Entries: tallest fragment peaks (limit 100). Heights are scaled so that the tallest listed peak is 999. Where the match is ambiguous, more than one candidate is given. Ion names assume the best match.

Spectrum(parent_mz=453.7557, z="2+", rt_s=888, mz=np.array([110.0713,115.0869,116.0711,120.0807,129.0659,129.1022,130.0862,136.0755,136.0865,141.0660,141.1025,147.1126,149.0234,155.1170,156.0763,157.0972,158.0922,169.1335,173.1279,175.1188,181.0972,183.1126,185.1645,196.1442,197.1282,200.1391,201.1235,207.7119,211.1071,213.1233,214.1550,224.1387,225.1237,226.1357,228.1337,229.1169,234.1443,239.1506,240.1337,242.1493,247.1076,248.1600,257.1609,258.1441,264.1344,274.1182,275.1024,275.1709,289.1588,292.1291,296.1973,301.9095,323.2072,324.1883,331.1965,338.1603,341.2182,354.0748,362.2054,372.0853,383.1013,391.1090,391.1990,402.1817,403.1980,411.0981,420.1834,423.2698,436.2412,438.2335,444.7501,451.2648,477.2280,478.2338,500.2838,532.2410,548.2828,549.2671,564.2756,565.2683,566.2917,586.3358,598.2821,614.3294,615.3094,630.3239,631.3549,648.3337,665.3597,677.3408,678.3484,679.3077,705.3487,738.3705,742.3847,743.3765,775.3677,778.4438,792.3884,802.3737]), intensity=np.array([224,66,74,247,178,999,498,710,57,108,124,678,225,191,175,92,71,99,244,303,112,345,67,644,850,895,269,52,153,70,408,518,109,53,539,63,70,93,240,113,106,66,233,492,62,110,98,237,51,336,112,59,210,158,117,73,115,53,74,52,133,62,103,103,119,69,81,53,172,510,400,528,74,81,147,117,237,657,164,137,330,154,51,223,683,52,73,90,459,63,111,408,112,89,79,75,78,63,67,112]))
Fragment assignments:
  129.1022 y1-H2O
  130.0862 y1-NH3
  136.0755 imm. Y
  147.1126 y1
  214.1550 a2
  224.1387 b2-H2O
  225.1237 b2-NH3
  242.1493 b2
  257.1609 y2-H2O
  258.1441 y2-NH3
  275.1709 y2
  323.2072 b3-H2O
  324.1883 b3-NH3
  341.2182 b3
  391.1990 VQY internal
  420.1834 QYQ internal
  438.2335 y3
  444.7501 parent-H2O++
  451.2648 b4-H2O
  548.2828 y4-H2O
  549.2671 y4-NH3
  566.2917 y4
  614.3294 b5-H2O
  615.3094 b5-NH3
  648.3337 y5-NH3
  665.3597 y5
  742.3847 b6-H2O
  743.3765 b6-NH3
  778.4438 y6
Putative peptide: QLVQYQK 99%
Formula: C41H67N11O12
Precursor error: -0.2 ppm
Backbone bonds with an ion: 6 of 6
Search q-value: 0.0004
Neutral mass: 905.497 Da
Termini: one end was not made by the enzyme
Residues whose order the peaks leave open: none

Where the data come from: Digestion protease: trypsin. Setup: Q Exactive, HCD.